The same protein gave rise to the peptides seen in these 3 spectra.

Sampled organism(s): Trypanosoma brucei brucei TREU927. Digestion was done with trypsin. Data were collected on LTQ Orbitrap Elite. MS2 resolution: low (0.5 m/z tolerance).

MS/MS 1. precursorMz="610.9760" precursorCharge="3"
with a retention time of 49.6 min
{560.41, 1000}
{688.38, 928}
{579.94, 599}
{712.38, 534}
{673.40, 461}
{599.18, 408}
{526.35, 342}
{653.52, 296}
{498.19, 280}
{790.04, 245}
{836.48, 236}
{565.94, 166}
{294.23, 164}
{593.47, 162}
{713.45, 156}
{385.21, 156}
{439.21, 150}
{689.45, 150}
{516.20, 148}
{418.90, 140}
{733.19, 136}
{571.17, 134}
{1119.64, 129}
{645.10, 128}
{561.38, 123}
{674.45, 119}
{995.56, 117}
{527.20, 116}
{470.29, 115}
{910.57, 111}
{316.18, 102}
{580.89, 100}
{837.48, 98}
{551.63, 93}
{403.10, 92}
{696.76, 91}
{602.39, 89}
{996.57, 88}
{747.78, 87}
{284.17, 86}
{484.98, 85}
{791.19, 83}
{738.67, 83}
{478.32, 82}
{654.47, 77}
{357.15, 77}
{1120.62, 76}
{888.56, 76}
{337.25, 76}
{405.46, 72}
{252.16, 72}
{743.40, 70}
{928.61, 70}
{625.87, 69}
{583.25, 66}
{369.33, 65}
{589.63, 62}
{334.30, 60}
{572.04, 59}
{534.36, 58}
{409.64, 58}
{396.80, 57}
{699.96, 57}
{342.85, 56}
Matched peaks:
439.21  y3 +TYR
526.35  y4 +S
673.40  y5 +F
337.25  y5(2+)
836.48  y6 +Y
418.90  y6(2+)
1119.64  y8 +PW
560.41  y8(2+)
599.18  b5
712.38  b6 +I
405.46  b7(2+) +P
995.56  b8 +W
498.19  b8(2+)
579.94  b9(2+) +Y
653.52  b10(2+) +F
747.78  b12(2+) +ST
527.20  y4 isotope
674.45  y5 isotope
713.45  b6 isotope
837.48  y6 isotope
996.57  b8 isotope
1120.62  y8 isotope
Candidate: KLDQNIPWYFSTYR, confident, 99%

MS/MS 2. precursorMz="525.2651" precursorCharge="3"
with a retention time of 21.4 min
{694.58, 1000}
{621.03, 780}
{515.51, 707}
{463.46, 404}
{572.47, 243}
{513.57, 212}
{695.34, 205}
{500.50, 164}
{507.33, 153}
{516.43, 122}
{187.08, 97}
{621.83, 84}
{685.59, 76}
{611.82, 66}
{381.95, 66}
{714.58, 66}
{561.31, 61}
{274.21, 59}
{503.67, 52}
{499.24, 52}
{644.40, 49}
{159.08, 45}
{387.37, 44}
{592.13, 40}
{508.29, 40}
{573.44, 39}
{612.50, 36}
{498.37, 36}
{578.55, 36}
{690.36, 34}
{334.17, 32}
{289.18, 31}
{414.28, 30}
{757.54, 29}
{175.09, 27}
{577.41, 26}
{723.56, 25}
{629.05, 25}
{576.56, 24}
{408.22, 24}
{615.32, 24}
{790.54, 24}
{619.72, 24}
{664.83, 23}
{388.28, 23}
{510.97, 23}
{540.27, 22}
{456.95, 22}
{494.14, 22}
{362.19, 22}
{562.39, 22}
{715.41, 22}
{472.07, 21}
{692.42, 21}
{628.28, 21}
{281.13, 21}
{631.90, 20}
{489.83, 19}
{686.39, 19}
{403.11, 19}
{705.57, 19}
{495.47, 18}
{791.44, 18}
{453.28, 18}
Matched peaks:
561.31  y5
690.36  y6 +E
572.47  y10(2+)
621.03  y11(2+) +P
694.58  y12(2+) +F
463.46  y12(3+)
187.08  b2 +GE
334.17  b3 +F
507.33  b9(2+)
500.50  y13-H2O(3+)
159.08  a2
562.39  y5 isotope
Candidate: GEFPHGMKEPAFVK, confident, 99%

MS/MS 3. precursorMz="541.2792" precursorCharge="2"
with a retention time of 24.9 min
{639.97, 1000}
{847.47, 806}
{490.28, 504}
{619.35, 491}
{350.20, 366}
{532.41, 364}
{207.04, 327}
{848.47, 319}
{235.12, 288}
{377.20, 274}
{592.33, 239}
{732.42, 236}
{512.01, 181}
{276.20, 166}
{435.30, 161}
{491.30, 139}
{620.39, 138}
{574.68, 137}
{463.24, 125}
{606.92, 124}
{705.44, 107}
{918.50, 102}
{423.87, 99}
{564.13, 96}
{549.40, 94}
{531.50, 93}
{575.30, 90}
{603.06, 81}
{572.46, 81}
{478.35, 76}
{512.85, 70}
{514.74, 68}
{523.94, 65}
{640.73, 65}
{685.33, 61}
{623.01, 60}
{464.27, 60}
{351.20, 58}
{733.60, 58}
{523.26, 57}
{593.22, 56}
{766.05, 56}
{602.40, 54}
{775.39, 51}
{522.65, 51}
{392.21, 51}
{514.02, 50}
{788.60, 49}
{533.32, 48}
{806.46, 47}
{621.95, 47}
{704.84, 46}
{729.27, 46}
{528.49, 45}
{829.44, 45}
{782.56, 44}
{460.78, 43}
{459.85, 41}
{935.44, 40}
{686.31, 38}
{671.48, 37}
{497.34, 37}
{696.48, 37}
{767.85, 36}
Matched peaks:
276.20  y2 +TR
377.20  y3 +T
490.28  y4 +L
619.35  y5 +E
732.42  y6 +L
847.47  y7 +D
918.50  y8 +A
459.85  y8(2+)
235.12  b2 +YA
350.20  b3 +D
463.24  b4 +L
592.33  b5 +E
705.44  b6 +L
806.46  b7 +T
602.40  y5-NH3
829.44  y7-H2O
207.04  a2
532.41  precursor-H2O(2+)
351.20  b3 isotope
491.30  y4 isotope
593.22  b5 isotope
620.39  y5 isotope
733.60  y6 isotope
848.47  y7 isotope
Candidate: YADLELTTR, confident, 99%

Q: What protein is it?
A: Uncharacterized protein (Tb06.26G9.560, Q587C4).

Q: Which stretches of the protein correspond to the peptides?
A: YADLELTTR (12-20), GEFPHGMKEPAFVK (21-34), KLDQNIPWYFSTYR (35-48).

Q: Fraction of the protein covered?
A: 39% (37 of 94 residues).